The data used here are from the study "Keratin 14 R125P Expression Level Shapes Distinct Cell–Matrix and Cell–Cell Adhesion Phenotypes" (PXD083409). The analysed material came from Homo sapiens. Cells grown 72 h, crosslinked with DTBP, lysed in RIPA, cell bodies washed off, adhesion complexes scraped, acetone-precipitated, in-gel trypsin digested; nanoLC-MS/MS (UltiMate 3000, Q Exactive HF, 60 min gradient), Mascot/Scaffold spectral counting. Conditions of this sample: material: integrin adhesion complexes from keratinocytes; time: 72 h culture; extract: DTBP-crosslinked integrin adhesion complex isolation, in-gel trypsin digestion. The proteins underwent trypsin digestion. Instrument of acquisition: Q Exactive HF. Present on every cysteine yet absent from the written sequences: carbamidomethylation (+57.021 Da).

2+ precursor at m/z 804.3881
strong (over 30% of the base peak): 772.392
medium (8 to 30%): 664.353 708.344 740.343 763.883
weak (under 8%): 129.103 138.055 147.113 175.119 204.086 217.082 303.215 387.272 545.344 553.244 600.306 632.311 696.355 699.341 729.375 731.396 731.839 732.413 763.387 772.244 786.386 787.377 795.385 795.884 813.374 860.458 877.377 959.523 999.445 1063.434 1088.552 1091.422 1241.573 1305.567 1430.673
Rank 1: SEM[Oxidation]REVEGELERK - good
Precursor mass error: -0.3 ppm
From protein: Laminin subunit gamma-2 (LAMC2, Q13753)
Location: 1051-1063
Measured neutral mass: 1606.762 Da
Peak identities: 147.11 y1, 303.22 y2, 545.34 y4, 731.40 y6, 860.46 y7, 959.52 y8, 1088.55 y9, 696.36 y11(2+), 217.08 b2, 877.38 b7, 1063.43 b9, 1305.57 b11, 129.10 y1-H2O, 664.35 y11-CH4SO(2+), 813.37 b7-CH4SO, 999.45 b9-CH4SO, 1241.57 b11-CH4SO, 772.39 p-CH4SO(2+), 795.39 p-H2O(2+), 795.88 p-NH3(2+)